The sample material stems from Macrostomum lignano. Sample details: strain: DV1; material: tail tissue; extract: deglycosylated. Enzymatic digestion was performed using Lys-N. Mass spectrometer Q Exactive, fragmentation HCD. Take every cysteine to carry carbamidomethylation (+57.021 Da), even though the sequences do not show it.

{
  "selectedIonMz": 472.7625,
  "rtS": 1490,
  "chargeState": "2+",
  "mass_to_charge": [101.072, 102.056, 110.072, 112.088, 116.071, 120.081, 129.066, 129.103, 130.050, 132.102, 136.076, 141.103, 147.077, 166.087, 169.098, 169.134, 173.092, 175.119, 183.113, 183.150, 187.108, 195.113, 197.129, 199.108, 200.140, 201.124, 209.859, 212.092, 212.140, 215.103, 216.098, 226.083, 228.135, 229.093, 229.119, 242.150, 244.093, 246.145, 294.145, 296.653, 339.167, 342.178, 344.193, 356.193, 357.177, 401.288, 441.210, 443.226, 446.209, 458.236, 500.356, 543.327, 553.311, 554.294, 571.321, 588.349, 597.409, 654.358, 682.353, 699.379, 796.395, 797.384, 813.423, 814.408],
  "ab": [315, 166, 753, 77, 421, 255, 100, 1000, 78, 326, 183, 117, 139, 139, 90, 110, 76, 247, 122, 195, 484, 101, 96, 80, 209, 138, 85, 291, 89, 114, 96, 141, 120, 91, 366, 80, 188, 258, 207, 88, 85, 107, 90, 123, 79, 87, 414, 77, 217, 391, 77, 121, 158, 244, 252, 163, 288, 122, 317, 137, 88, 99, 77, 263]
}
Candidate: KTNNLQNL
Est. probability: 0.99
Calculated mass: 943.5087 Da; Precursor mass error: +1.9 ppm; Bonds covered: 5 of 7; Observed mass: 943.510 Da; Cleavage: one end was not made by the enzyme
Marked peaks: 101.072 [immonium Q]; 132.102 [y1]; 212.140 [b2-H2O]; 228.135 [y2-H2O]; 229.119 [y2-NH3]; 246.145 [y2]; 342.178 [int(NNL)]; 344.193 [b3]; 356.193 [y3-H2O]; 357.177 [y3-NH3]; 441.210 [b4-NH3]; 443.226 [int(TNNL)]; 458.236 [b4]; 543.327 [a5]; 553.311 [b5-H2O]; 554.294 [b5-NH3]; 571.321 [b5]; 682.353 [b6-NH3]; 699.379 [b6]; 796.395 [b7-NH3]; 813.423 [b7]